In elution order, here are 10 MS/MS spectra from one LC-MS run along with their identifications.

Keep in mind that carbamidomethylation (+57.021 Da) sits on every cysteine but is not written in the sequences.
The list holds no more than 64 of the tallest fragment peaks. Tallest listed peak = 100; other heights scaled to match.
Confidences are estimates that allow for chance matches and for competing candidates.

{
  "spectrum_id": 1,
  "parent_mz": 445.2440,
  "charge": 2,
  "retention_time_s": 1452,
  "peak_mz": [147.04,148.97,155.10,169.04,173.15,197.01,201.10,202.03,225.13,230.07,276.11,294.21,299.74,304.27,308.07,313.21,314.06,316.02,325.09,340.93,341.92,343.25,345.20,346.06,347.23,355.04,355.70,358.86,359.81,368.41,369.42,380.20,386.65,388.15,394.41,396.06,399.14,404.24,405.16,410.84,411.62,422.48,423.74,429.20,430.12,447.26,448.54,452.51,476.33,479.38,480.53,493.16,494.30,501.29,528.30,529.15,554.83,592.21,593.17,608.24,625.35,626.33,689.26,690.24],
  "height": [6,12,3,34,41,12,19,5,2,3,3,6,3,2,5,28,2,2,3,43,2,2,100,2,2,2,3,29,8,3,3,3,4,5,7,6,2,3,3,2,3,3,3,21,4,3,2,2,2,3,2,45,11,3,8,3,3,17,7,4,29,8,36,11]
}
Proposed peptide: VTPVAQM[Oxidation]K
Probability: 99%
Next best: none
Modified residues: oxidation on M7; Chemical formula: C38H68N10O12S; Matched intensity: 46%; Backbone bonds with an ion: 5 of 7; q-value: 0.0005
Annotation:
| m/z | ion |
|---|---|
| 147.04 | y1 |
| 294.21 | y2 |
| 493.16 | y4 |
| 592.21 | y5 |
| 689.26 | y6 |
| 345.20 | y6(2+) |
| 201.10 | b2 |
| 276.11 | y2-18 |
| 405.16 | y3-17 |
| 173.15 | a2 |
| 494.30 | y4 iso1 |
| 593.17 | y5 iso1 |
| 690.24 | y6 iso1 |

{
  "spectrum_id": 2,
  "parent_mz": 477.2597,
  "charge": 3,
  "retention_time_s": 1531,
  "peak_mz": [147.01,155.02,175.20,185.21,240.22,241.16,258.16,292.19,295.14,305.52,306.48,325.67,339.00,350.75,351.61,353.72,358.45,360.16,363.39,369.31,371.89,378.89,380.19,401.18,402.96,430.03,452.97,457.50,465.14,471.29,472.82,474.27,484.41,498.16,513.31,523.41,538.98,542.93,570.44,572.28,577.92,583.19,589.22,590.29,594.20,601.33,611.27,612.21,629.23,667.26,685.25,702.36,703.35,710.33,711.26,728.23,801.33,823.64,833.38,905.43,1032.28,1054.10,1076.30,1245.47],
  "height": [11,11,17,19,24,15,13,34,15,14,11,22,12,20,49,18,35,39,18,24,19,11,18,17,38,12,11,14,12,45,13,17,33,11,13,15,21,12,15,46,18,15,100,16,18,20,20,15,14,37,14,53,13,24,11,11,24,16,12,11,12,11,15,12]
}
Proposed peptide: EKEEIVLNDGKR
Probability: 99%
Next best: none
Modified residues: none; Chemical formula: C60H104N18O22; Matched intensity: 41%; Backbone bonds with an ion: 6 of 11; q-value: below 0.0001
Annotation:
| m/z | ion |
|---|---|
| 175.20 | y1 |
| 360.16 | y3 |
| 589.22 | y5 |
| 295.14 | y5(2+) |
| 702.36 | y6 |
| 351.61 | y6(2+) |
| 801.33 | y7 |
| 401.18 | y7(2+) |
| 258.16 | b2 |
| 629.23 | b5 |
| 728.23 | b6 |
| 572.28 | y5-17 |
| 498.16 | b4-18 |
| 611.27 | b5-18 |
| 710.33 | b6-18 |
| 471.29 | precursor-18(3+) |
| 590.29 | y5 iso1 |
| 703.35 | y6 iso1 |
| 711.26 | b6-18 iso1 |

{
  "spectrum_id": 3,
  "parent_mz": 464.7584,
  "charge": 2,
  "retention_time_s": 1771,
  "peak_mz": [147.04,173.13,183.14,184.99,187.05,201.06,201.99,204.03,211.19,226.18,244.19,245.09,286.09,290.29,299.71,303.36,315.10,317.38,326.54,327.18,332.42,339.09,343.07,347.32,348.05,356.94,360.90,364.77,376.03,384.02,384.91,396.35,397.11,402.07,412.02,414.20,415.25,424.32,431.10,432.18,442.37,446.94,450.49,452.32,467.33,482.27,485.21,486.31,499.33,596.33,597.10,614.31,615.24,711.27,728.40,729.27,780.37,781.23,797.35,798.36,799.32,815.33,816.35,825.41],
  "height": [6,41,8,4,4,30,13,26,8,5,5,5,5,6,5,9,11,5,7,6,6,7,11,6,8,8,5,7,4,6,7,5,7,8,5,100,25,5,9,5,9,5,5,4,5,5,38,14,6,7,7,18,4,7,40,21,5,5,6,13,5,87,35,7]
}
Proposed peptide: ISNEAPIGK
Probability: 99%
Next best: none
Modified residues: none; Chemical formula: C40H69N11O14; Matched intensity: 67%; Backbone bonds with an ion: 7 of 8; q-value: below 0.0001
Annotation:
| m/z | ion |
|---|---|
| 147.04 | y1 |
| 204.03 | y2 |
| 414.20 | y4 |
| 485.21 | y5 |
| 614.31 | y6 |
| 728.40 | y7 |
| 815.33 | y8 |
| 201.06 | b2 |
| 315.10 | b3 |
| 187.05 | y2-17 |
| 596.33 | y6-18 |
| 711.27 | y7-17 |
| 797.35 | y8-18 |
| 798.36 | y8-17 |
| 183.14 | b2-18 |
| 173.13 | a2 |
| 415.25 | y4 iso1 |
| 486.31 | y5 iso1 |
| 615.24 | y6 iso1 |
| 729.27 | y7 iso1 |
| 799.32 | y8-17 iso1 |
| 816.35 | y8 iso1 |

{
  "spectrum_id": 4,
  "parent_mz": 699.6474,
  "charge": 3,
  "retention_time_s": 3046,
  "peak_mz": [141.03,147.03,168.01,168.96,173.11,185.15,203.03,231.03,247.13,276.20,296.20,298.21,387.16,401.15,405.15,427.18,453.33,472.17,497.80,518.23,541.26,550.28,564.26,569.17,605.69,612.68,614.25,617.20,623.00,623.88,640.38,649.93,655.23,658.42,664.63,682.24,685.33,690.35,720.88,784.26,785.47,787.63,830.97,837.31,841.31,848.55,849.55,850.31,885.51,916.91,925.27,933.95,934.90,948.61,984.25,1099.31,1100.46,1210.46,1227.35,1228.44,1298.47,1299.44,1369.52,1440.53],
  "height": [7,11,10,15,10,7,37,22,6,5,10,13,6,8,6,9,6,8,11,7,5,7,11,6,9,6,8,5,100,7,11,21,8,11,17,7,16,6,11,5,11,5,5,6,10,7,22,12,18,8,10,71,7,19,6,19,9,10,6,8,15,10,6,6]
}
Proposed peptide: TEPAEEAAAQDEAEHIEEK
Probability: 99%
Next best: none
Modified residues: none; Chemical formula: C86H133N23O38; Matched intensity: 64%; Backbone bonds with an ion: 16 of 18; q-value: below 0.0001
Annotation:
| m/z | ion |
|---|---|
| 147.03 | y1 |
| 276.20 | y2 |
| 405.15 | y3 |
| 518.23 | y4 |
| 655.23 | y5 |
| 784.26 | y6 |
| 984.25 | y8 |
| 1099.31 | y9 |
| 550.28 | y9(2+) |
| 1227.35 | y10 |
| 614.25 | y10(2+) |
| 1298.47 | y11 |
| 649.93 | y11(2+) |
| 1369.52 | y12 |
| 685.33 | y12(2+) |
| 1440.53 | y13 |
| 720.88 | y13(2+) |
| 785.47 | y14(2+) |
| 849.55 | y15(2+) |
| 885.51 | y16(2+) |
| 933.95 | y17(2+) |
| 623.00 | y17(3+) |
| 231.03 | b2 |
| 387.16 | y3-18 |
| 837.31 | y7-18 |
| 541.26 | y9-18(2+) |
| 1210.46 | y10-17 |
| 612.68 | b12-18(2+) |
| 203.03 | a2 |
| 605.69 | y10-17(2+) or y10-18(2+) |
| 841.31 | y15-17(2+) or y15-18(2+) |
| 1100.46 | y9 iso1 |
| 1299.44 | y11 iso1 |

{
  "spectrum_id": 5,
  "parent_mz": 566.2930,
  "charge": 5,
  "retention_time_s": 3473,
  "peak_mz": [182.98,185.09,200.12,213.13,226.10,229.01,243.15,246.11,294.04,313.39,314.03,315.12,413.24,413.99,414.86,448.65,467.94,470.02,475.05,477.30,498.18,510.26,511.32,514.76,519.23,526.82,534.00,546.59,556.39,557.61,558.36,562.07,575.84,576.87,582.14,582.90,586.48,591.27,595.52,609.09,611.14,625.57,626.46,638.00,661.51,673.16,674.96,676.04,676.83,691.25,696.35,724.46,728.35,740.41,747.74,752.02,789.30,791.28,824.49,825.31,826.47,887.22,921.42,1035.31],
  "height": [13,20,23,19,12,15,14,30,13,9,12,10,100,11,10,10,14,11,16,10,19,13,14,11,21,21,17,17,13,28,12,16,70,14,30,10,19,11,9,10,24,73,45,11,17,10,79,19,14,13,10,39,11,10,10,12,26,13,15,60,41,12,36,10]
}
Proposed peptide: KIAADGEGASHLVVVEAQNLPTEHDAR
Probability: 99%
Next best: none
Modified residues: none; Chemical formula: C120H195N37O42; Matched intensity: 42%; Backbone bonds with an ion: 11 of 26; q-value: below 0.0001
Annotation:
| m/z | ion |
|---|---|
| 246.11 | y2 |
| 498.18 | y4 |
| 728.35 | y6 |
| 825.31 | y7 |
| 413.24 | y7(2+) |
| 740.41 | y13(2+) |
| 556.39 | b6 |
| 519.23 | b11(2+) |
| 575.84 | b12(2+) |
| 625.57 | b13(2+) |
| 674.96 | b14(2+) |
| 724.46 | b15(2+) |
| 824.49 | b17(2+) |
| 921.42 | y8-17 |

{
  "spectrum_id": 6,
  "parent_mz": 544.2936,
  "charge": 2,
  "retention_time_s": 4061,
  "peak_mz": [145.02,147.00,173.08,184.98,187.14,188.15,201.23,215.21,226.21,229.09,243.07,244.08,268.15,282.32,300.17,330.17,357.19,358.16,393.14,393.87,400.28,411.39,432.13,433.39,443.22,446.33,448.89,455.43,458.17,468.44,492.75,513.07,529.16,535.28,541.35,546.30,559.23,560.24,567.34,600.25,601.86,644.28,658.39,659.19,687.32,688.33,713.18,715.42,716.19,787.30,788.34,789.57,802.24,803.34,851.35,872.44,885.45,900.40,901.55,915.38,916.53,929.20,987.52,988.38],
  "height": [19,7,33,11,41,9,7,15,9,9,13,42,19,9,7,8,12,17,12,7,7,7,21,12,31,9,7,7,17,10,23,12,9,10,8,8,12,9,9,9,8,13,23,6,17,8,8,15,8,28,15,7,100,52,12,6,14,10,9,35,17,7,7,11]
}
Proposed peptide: ATIDSGWLPK
Probability: 99%
Next best: none
Modified residues: none; Chemical formula: C50H78N12O15; Matched intensity: 41%; Backbone bonds with an ion: 7 of 9; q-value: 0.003
Annotation:
| m/z | ion |
|---|---|
| 147.00 | y1 |
| 244.08 | y2 |
| 357.19 | y3 |
| 600.25 | y5 |
| 687.32 | y6 |
| 802.24 | y7 |
| 915.38 | y8 |
| 458.17 | y8(2+) |
| 173.08 | b2 |
| 268.15 | b3-18 |
| 713.18 | b7-18 |
| 145.02 | a2 |
| 535.28 | precursor-18(2+) |
| 688.33 | y6 iso1 |
| 803.34 | y7 iso1 |
| 916.53 | y8 iso1 |

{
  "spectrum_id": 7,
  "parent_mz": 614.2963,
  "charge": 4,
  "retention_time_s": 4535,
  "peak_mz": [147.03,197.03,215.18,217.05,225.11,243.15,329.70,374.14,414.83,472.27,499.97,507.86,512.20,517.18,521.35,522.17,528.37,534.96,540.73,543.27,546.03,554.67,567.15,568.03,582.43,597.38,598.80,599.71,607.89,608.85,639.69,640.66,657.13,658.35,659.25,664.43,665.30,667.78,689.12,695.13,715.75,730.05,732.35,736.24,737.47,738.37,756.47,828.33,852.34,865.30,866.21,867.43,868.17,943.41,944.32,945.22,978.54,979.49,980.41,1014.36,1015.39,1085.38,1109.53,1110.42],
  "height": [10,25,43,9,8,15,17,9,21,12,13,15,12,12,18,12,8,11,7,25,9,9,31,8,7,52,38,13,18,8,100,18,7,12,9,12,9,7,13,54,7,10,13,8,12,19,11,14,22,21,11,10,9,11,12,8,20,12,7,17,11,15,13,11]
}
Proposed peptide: EIEPERELMLEAADGLHDCVK
Probability: 99%
Next best: none
Modified residues: only the fixed ones; Chemical formula: C103H168N28O37S2; Matched intensity: 45%; Backbone bonds with an ion: 12 of 20; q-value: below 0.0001
Annotation:
| m/z | ion |
|---|---|
| 147.03 | y1 |
| 521.35 | y4 |
| 658.35 | y5 |
| 329.70 | y5(2+) |
| 828.33 | y7 |
| 414.83 | y7(2+) |
| 943.41 | y8 |
| 472.27 | y8(2+) |
| 1014.36 | y9 |
| 507.86 | y9(2+) |
| 1085.38 | y10 |
| 543.27 | y10(2+) |
| 607.89 | y11(2+) |
| 664.43 | y12(2+) |
| 730.05 | y13(2+) |
| 695.13 | y18(3+) |
| 243.15 | b2 |
| 756.47 | b13(2+) |
| 598.80 | y11-18(2+) |
| 225.11 | b2-18 |
| 736.24 | b6-18 |
| 865.30 | b7-18 |
| 1109.53 | b9-18 |
| 215.18 | a2 |
| 866.21 | b7-18 iso1 |
| 1015.39 | y9 iso1 |
| 1110.42 | b9-18 iso1 |

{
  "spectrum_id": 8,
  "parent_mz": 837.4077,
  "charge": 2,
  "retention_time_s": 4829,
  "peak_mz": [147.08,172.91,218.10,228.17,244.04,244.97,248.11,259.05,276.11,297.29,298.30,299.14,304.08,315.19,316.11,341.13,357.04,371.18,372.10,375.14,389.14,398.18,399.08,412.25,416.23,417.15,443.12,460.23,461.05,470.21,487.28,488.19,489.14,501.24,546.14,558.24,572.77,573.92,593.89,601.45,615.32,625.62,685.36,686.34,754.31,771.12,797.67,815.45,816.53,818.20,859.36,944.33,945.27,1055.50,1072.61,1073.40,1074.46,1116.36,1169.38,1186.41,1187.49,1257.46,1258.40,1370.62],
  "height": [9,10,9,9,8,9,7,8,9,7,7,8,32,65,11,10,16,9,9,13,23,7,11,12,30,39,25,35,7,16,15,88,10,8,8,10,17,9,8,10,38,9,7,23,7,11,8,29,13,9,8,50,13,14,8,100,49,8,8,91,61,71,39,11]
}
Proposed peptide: DGMLAIEEEAGAATPAK
Probability: 99%
Next best: none
Modified residues: none; Chemical formula: C70H116N18O27S; Matched intensity: 75%; Backbone bonds with an ion: 15 of 16; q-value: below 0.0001
Annotation:
| m/z | ion |
|---|---|
| 147.08 | y1 |
| 218.10 | y2 |
| 315.19 | y3 |
| 416.23 | y4 |
| 487.28 | y5 |
| 558.24 | y6 |
| 615.32 | y7 |
| 686.34 | y8 |
| 815.45 | y9 |
| 944.33 | y10 |
| 1073.40 | y11 |
| 1186.41 | y12 |
| 593.89 | y12(2+) |
| 1257.46 | y13 |
| 1370.62 | y14 |
| 172.91 | b2 |
| 304.08 | b3 |
| 417.15 | b4 |
| 488.19 | b5 |
| 859.36 | b8 |
| 1116.36 | b11 |
| 297.29 | y3-18 |
| 298.30 | y3-17 |
| 398.18 | y4-18 |
| 1055.50 | y11-18 |
| 399.08 | b4-18 |
| 276.11 | a3 |
| 389.14 | a4 |
| 460.23 | a5 |
| 470.21 | b5-18 or y5-17 |
| 489.14 | b5 iso1 |
| 816.53 | y9 iso1 |
| 945.27 | y10 iso1 |
| 1074.46 | y11 iso1 |
| 1258.40 | y13 iso1 |

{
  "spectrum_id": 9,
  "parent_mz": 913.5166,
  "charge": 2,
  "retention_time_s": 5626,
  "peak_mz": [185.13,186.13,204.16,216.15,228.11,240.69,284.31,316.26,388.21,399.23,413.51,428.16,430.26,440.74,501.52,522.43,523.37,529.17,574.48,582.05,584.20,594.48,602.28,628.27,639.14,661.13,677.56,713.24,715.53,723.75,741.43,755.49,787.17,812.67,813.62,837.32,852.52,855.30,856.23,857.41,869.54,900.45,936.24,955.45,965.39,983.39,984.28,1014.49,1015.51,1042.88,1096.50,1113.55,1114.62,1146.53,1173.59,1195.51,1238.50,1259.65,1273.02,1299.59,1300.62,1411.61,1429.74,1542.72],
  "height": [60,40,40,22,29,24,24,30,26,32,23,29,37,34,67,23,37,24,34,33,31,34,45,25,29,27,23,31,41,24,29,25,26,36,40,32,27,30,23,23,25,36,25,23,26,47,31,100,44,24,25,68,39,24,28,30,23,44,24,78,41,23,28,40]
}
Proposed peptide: LAVNEGEVVSLDVIALGK
Probability: 99%
Next best: none
Modified residues: none; Chemical formula: C81H140N20O27; Matched intensity: 34%; Backbone bonds with an ion: 10 of 17; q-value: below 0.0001
Annotation:
| m/z | ion |
|---|---|
| 204.16 | y2 |
| 388.21 | y4 |
| 501.52 | y5 |
| 715.53 | y7 |
| 1014.49 | y10 |
| 1113.55 | y11 |
| 1299.59 | y13 |
| 1542.72 | y15 |
| 185.13 | b2 |
| 284.31 | b3 |
| 584.20 | b6 |
| 713.24 | b7 |
| 1015.51 | y10 iso1 |
| 1114.62 | y11 iso1 |
| 1300.62 | y13 iso1 |

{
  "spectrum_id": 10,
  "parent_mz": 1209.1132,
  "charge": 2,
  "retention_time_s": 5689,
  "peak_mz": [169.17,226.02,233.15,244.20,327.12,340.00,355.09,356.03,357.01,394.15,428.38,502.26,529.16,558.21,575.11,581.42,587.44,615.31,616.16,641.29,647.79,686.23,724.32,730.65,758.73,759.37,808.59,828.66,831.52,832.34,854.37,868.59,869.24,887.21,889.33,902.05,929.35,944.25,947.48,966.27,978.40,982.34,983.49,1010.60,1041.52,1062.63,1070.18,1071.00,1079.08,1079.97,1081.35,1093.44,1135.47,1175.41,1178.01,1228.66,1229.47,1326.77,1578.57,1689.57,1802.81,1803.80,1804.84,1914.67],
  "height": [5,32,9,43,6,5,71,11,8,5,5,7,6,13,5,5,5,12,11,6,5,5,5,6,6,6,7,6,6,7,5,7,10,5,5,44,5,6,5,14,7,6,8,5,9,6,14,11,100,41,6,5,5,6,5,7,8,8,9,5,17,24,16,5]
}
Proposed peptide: M[Oxidation]IPQEPGAGYEFVNNIVGGAIPK
Probability: 99%
Next best: none
Modified residues: oxidation on M1; Chemical formula: C109H169N27O33S; Matched intensity: 35%; Backbone bonds with an ion: 7 of 22; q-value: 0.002
Annotation:
| m/z | ion |
|---|---|
| 244.20 | y2 |
| 428.38 | y4 |
| 641.29 | y7 |
| 868.59 | y9 |
| 1228.66 | y12 |
| 1802.81 | y18 |
| 902.05 | y18(2+) |
| 1079.08 | y21(2+) |
| 615.31 | b5 |
| 1070.18 | y21-18(2+) |
| 233.15 | a2 |
| 587.44 | a5 |

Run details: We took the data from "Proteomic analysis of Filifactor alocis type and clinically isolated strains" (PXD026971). The biological material was derived from Filifactor alocis. Recorded for this sample: material: cells; medium: fastidious anaerobe agar; time: 3 days; extract: tryptic digest (PreOmics iST). Peptides were generated by digestion with trypsin. Peptides were fragmented with HCD and the spectra were recorded on Orbitrap Fusion. Fragment m/z values are accurate only to about 0.5.